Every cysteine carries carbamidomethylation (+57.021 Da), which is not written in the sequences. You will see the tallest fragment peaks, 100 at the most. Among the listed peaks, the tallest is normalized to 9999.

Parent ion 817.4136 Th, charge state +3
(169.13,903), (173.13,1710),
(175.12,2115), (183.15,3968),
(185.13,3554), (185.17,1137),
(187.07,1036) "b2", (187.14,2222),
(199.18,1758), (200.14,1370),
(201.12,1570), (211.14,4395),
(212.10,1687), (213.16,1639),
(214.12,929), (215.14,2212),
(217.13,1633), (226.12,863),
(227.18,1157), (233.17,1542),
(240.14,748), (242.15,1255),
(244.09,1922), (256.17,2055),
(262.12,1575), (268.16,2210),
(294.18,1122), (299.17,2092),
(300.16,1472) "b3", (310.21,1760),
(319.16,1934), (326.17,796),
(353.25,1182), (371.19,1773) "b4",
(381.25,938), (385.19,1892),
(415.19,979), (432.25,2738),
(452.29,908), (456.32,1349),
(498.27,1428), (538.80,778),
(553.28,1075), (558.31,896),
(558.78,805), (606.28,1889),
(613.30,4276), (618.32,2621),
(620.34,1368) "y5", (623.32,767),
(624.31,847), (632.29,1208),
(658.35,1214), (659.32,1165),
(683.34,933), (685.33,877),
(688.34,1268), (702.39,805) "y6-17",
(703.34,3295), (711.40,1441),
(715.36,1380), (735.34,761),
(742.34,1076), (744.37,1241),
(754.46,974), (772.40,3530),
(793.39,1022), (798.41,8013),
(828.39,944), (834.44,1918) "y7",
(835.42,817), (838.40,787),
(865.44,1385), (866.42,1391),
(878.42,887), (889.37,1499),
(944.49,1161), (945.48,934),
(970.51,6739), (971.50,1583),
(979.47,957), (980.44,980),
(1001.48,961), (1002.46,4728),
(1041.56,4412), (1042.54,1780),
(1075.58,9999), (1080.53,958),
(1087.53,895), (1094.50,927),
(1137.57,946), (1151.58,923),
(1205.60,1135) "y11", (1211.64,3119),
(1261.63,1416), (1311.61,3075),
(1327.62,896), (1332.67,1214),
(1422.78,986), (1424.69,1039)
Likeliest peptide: DAIAAGIFNDLGSGSNIDVCVITK
Probability correct: 90%
Alternatives: none found
Chemical formula: C105H172N28O37S
Calculated mass: 2449.2159 Da
Error: +1.3 ppm
Explained intensity: 5%
Bond coverage: 6 of 23
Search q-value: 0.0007
Protein match: Proteasome subunit beta (psmb7, A0A8M9PQK9)
Protein's organism: Danio rerio
Neutral mass: 2449.219 Da
Order not fixed by the main ion series: D1-A2, A5-S13, G14-I17, D18-V19, C20-K24

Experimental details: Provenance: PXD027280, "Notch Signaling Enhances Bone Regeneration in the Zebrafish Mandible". Origin (species): Danio rerio. Protease for the digest: trypsin. The measurements were made on Q Exactive HF. These are deconvoluted peaks, so an ion of higher charge, the precursor included, can appear at its 1+ m/z.